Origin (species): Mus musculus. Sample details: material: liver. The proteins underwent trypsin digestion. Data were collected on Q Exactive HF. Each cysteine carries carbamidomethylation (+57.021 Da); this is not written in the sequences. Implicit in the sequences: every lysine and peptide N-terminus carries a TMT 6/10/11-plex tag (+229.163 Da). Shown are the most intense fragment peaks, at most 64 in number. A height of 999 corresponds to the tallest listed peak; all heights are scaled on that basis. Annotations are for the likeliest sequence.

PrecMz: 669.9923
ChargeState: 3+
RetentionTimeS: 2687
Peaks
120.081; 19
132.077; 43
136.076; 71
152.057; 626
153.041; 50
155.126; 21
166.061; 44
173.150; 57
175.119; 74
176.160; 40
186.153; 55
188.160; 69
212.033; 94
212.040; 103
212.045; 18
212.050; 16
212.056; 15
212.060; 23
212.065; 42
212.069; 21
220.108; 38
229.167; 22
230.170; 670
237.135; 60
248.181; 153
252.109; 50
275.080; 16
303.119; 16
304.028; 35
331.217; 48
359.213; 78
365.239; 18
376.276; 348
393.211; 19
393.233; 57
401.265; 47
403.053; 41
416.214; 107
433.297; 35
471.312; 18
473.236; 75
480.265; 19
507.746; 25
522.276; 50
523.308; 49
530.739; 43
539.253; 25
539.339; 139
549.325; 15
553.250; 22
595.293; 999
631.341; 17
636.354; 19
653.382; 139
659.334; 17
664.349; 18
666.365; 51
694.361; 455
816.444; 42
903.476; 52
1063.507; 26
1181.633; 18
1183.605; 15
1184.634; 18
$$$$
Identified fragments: 376.276 -> y_1 +K | 539.339 -> y_2 +Y | 653.382 -> y_3 +N | 816.444 -> y_4 +Y | 903.476 -> y_5 +S | 1063.507 -> y_6 +C | 539.253 -> y_11^3 | 393.233 -> b_1 +Y | 480.265 -> b_2 +S | 595.293 -> b_3 +D | 694.361 -> b_4 +V | 416.214 -> b_5^2 +H | 473.236 -> b_6^2 +N | 553.250 -> b_7^2 +C | 636.354 -> y_3-NH3 | 365.239 -> a_1 | 666.365 -> a_4 | 237.135 -> internal VH | 252.109 -> internal HN | 275.080 -> internal NC | 136.076 -> Imm-Y | 230.170 -> tag ion
Candidate: YSDVHNCSYNYK
Match confidence: very high, 99%
PTMs: only the fixed ones
Elemental formula: C83[13C]8H132N20[15N]2O27S
Precursor mass error: -0.6 ppm
Explained intensity: 60%
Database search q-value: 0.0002
Protein match: AN1-type zinc finger protein 6 (Zfand6, Q9DCH6)
Residues: 190-201
Observed mass: 2006.955 Da
Residues whose order the peaks leave open: none